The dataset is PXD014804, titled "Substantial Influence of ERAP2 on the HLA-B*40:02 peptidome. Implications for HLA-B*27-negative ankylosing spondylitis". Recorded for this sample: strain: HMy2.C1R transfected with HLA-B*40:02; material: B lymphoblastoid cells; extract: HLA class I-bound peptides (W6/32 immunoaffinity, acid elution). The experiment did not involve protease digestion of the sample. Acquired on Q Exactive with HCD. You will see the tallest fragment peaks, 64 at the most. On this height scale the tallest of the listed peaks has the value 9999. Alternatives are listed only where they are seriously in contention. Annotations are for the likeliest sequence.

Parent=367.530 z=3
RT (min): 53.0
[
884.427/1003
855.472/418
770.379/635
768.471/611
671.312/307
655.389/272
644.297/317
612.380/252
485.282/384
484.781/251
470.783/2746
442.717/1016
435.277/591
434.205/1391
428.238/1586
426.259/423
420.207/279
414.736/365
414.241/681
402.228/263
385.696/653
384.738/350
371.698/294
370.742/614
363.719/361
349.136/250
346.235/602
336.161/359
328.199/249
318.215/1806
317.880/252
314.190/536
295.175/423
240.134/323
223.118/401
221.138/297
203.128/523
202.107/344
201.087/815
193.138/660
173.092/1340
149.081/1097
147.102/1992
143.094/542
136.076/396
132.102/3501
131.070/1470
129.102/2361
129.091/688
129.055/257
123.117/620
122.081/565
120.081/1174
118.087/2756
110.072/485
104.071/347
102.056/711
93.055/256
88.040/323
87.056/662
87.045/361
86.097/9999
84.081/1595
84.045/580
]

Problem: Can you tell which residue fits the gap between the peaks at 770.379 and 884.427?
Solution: The interval measures 114.048 and matches asparagine (N), residue mass 114.043.

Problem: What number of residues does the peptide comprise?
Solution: 9 residues in total.

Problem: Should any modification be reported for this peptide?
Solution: None.

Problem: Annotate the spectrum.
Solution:
imm(E-H2O): 84.045
imm(K-NH3): 84.081
imm(N): 87.056
imm(E): 102.056
imm(H): 110.072
y1: 118.087
imm(F): 120.081
b2-H2O: 240.134
b5++: 336.161
b6++: 385.696
b7-NH3++: 434.205
b7++: 442.717
b5: 671.312
b6: 770.379
b7: 884.427

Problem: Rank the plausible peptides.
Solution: KEHFEVNVV (0.99)

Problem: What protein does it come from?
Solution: Bridge-like lipid transfer protein family member 2 (BLTP2, Q14667), residues 2003 to 2011.

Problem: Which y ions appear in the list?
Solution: y1.

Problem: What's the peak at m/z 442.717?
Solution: Ion: b7++. m/z: 442.717. Corresponds to the first 7 residues (KEHFEVN), charge 2+.